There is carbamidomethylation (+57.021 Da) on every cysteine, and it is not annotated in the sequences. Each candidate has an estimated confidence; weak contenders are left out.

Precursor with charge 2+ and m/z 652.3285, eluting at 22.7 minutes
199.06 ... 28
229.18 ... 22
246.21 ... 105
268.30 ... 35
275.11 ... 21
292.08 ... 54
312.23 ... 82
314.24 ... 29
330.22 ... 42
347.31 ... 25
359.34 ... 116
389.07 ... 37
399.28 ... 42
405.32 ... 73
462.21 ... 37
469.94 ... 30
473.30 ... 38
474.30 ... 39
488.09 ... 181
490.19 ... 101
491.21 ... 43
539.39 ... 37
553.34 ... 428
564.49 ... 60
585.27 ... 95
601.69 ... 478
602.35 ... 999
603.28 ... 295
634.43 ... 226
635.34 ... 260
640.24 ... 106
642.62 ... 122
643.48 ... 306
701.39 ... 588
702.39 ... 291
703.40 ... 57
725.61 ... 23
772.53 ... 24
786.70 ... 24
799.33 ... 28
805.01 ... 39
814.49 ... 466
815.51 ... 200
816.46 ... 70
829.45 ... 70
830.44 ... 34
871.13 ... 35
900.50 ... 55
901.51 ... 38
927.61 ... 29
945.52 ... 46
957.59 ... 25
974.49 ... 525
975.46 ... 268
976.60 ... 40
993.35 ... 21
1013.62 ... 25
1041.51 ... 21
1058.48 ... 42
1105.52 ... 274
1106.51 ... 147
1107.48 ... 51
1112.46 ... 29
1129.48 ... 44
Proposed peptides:
#1 TPMCLVNELAR: 99%
PTMs: only the fixed ones | Formula: C54H94N16O17S2 | Bonds covered: 9 of 10 | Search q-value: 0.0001 | Neutral mass: 1302.642 Da | Stretches of unproven order: N7-E8
Ions assigned:
199.06: b2+
229.18: y2-NH3+
246.21: y2+
312.23: b3-H2O+
330.22: b3+
359.34: y3+
462.21: a4+
488.09: y8++
490.19: b4+
491.21: b4+ 13C
553.34: y9++
585.27: b5-H2O+ or y5-NH3+
601.69: y10++
602.35: y5+
603.28: b5+
643.48: precursor-H2O++
701.39: y6+
702.39: b6+
703.40: b6+ 13C
799.33: b7-NH3+
814.49: y7+
815.51: y7+ 13C
945.52: b8+
957.59: y8-NH3+
974.49: y8+
975.46: y8+ 13C
1041.51: b9-NH3+
1058.48: b9+
1105.52: y9+
1106.51: y9+ 13C
1112.46: b10-NH3+
1129.48: b10+

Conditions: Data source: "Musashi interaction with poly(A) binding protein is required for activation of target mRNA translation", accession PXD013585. This sample is of Xenopus laevis origin. Sample conditions: material: oocytes; extract: glutathione pull-down, in-gel tryptic digest. Digestion protease: trypsin. Acquired on LTQ Orbitrap Velos. Expect fragment mass errors of up to 0.5 m/z.